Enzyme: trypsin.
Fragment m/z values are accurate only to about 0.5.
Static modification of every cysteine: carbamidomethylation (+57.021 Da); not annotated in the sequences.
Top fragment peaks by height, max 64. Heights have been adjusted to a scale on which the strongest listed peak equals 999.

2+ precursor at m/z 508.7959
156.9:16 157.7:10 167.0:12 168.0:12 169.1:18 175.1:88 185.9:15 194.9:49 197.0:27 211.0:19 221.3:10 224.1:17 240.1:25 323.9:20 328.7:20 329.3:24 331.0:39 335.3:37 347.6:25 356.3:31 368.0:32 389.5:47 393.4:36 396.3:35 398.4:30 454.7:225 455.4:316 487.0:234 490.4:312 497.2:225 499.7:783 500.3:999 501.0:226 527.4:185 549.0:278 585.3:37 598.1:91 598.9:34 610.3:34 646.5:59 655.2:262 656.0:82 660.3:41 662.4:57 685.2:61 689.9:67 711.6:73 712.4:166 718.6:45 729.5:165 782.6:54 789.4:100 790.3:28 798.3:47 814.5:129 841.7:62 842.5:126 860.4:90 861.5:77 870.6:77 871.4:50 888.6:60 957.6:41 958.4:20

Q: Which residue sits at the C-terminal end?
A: The residue is arginine (R).

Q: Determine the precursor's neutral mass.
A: Taking the proton mass 1.00728 off the m/z and then multiplying by 2 gives 1015.577 Da.

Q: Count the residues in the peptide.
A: It contains 9 residues.

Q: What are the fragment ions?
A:
ion	m/z
parent-H2O²⁺	499.7
y4	490.4
b5	527.4
b7-NH3	712.4
b7	729.5
a8	814.5
b8	842.5
y7	789.4
y8	860.4
y1	175.1
y6	718.6
b6-H2O	610.3
b4	398.4
y7+i	790.3

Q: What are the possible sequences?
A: RAAVETTLR [confident]

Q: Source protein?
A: Cingulin (CGN, Q9P2M7), residues 718 to 726.